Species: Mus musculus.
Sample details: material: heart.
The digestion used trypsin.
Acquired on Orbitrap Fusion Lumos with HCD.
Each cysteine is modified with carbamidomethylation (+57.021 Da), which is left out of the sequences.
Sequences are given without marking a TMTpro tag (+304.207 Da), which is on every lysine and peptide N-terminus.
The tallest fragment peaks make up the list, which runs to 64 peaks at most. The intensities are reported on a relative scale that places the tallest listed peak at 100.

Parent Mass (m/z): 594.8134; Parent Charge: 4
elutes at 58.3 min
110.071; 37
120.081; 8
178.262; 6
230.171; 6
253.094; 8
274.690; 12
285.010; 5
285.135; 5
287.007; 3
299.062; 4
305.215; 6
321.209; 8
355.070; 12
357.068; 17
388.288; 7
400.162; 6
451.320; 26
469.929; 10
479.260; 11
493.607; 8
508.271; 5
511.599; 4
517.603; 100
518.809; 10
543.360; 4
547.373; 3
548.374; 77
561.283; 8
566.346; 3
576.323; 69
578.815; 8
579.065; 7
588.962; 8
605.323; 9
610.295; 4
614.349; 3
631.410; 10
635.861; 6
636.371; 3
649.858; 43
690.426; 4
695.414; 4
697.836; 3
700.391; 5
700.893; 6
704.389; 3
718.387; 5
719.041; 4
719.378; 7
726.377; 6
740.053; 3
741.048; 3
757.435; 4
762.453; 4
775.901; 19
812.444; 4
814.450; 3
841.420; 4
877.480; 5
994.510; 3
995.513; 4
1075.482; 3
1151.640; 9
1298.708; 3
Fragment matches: 517.603 = b10+++; 548.374 = y2; 576.323 = b7++; 649.858 = b8++; 110.071 = immonium H; 451.320 = y1; 775.901 = b10++; 274.690 = y2++; 479.260 = b9+++; 631.410 = y3-CH4SO; 518.809 = b6++; 1151.640 = b7; 578.815 = prec-CH4SO++++; 120.081 = immonium F; 253.094 = internal HD; 561.283 = b11+++; 579.065 = prec-CH4SO++++ M+1; 305.215 = whole tag; 400.162 = internal DFH; 718.387 = b9++; 877.480 = y5-CH4SO; 285.135 = internal FH; 695.414 = y3; 841.420 = b11++; 762.453 = y4-CH4SO; 610.295 = b12+++; 543.360 = b2-NH3; 690.426 = b3-NH3; 1298.708 = b8
Peptide: RVFITDDFHDMM(ox)PK, 0.98
Matched intensity: 73%
Backbone bonds with an ion: 8 of 13
Taxon: Mus musculus
Stretches of unproven order: R1-D6